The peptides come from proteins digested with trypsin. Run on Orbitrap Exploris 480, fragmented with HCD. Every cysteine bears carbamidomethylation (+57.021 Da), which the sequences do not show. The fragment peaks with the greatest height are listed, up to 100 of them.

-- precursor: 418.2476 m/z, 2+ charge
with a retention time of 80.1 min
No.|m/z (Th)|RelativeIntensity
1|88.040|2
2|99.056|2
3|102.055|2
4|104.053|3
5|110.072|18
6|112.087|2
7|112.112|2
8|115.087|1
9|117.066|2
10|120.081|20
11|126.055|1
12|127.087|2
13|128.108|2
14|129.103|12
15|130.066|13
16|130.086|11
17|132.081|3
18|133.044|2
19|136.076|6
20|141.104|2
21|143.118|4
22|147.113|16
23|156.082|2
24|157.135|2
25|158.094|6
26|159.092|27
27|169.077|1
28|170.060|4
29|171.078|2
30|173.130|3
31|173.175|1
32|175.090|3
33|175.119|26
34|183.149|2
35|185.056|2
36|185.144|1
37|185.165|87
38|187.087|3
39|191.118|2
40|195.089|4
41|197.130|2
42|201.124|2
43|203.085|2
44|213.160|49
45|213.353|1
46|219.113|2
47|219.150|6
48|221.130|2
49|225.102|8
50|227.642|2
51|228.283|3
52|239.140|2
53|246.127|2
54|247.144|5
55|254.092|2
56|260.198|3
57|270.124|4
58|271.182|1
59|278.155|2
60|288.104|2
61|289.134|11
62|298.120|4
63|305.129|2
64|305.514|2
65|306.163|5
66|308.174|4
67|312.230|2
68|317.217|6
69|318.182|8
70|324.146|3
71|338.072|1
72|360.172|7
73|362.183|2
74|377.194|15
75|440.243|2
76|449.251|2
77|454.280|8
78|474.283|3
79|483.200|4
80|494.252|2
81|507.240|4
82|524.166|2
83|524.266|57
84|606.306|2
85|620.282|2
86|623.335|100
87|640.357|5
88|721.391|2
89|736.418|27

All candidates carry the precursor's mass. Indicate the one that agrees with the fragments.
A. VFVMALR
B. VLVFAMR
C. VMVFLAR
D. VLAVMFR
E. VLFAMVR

(B)
The b and y ions that match come to 3 for A, 8 for B, 2 for C, 4 for D and 4 for E.

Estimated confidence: very strong, 99%
Explained peaks:
175.12	y1
306.16	y2
377.19	y3
524.27	y4
623.34	y5
736.42	y6
213.16	b2
312.23	b3
158.09	y1-NH3
289.13	y2-NH3
360.17	y3-NH3
507.24	y4-NH3
606.31	y5-NH3
185.17	a2
175.09	int AM-CO
191.12	int FA-CO
203.09	int AM
219.11	int FA
219.15	int VF-CO
247.14	int VF
318.18	int VFA
104.05	immonium M
112.09	immonium R-NH3
120.08	immonium F